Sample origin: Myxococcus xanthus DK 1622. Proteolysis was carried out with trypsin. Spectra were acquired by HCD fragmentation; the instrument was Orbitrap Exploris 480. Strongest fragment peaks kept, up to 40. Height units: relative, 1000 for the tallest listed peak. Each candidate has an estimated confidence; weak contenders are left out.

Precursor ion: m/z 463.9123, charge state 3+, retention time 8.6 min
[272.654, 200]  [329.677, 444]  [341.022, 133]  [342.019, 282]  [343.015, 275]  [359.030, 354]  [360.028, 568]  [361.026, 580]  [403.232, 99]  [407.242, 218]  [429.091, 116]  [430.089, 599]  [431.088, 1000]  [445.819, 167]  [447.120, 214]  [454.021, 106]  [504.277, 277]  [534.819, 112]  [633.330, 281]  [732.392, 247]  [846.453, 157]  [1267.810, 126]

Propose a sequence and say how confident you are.
HVVAHNVETVER, firm, 99%

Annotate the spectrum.
329.68 b(6)^2 | 504.28 y(4) | 732.39 y(6) | 407.24 b(4) | 272.65 b(5)^2 | 403.23 y(3)

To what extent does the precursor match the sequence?
A theoretical m/z of 463.9126 puts the error at -0.7 ppm.

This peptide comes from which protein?
Lipoyl synthase (lipA, Q1D4N0), residues 157 to 168.

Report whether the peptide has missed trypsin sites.
None present.